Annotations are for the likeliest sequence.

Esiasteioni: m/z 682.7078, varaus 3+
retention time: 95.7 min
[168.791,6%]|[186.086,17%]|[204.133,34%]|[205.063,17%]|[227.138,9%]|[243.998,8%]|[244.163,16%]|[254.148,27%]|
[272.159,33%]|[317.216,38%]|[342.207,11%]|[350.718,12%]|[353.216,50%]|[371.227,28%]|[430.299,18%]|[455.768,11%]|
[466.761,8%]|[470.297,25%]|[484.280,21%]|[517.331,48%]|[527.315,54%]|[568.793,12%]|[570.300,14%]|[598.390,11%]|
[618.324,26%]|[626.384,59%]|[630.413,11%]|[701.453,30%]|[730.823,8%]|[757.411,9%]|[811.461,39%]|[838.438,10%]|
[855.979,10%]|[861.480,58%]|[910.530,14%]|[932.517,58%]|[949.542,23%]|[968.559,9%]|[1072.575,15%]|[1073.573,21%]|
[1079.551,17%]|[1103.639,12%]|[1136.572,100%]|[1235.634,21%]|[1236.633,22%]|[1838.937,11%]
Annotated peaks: 186.086 (int GQ) | 204.133 (y2) | 205.063 (int GM[Oxidation]) | 244.163 (a2) | 254.148 (b2-H2O) | 272.159 (b2) | 317.216 (y3) | 353.216 (b3-H2O) | 371.227 (b3) | 430.299 (y4) | 466.761 (y9++) | 470.297 (b4) | 517.331 (y5) | 527.315 (b5) | 568.793 (y11++) | 598.390 (a6) | 618.324 (y12++) | 626.384 (b6) | 630.413 (y6) | 701.453 (y7) | 811.461 (b8) | 838.438 (y17++) | 861.480 (y8) | 910.530 (b9) | 932.517 (y9) | 949.542 (b10-H2O) | 1072.575 (y11-CH4SO) | 1079.551 (y10) | 1136.572 (y11) | 1235.634 (y12) | 1236.633 (y12 isotope)
Top hit: [Carbamidomethyl]-ITVVGVGQVGM[Oxidation]AC[Carbamidomethyl]AISILGK
Match probability: 0.70

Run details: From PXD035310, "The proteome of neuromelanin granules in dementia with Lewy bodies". The sample was sourced from Homo sapiens. Proteins were cut into peptides with trypsin. Acquisition details: instrument Orbitrap Fusion Lumos, fragmentation HCD.